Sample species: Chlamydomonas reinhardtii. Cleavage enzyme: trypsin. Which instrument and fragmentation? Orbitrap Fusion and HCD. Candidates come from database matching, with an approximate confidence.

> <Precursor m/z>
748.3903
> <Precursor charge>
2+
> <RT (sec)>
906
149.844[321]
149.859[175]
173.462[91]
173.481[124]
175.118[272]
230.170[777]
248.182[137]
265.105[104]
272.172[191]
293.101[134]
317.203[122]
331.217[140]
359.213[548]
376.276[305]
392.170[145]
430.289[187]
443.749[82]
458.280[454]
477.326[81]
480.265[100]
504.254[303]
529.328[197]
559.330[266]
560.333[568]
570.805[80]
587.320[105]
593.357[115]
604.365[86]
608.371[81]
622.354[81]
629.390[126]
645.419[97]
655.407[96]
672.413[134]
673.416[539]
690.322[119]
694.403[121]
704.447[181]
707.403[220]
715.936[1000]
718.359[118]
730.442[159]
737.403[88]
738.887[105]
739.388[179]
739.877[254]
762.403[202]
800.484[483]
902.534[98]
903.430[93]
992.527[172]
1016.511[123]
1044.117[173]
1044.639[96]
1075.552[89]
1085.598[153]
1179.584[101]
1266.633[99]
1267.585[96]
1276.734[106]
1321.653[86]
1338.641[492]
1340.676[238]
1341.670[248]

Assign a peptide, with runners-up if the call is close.
1. (tmt)-SYLNVADNSGAR, 0.99

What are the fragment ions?
175.118 y1, 230.170 whole tag, 317.203 b1, 480.265 b2, 504.254 y5, 593.357 b3, 690.322 y7, 707.403 b4, 739.388 p-H2O^2+, 739.877 p-NH3^2+, 903.430 y9, 992.527 b7, 1016.511 y10, 1179.584 y11, 1321.653 b11

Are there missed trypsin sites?
Zero missed sites.

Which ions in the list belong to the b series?
b1, b2, b3, b4, b7 and b11.

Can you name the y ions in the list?
y1, y5, y7, y9, y10 and y11.

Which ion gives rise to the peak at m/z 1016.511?
The signal at m/z 1016.511 corresponds to y10, namely the last 10 residues (LNVADNSGAR), charge 1+.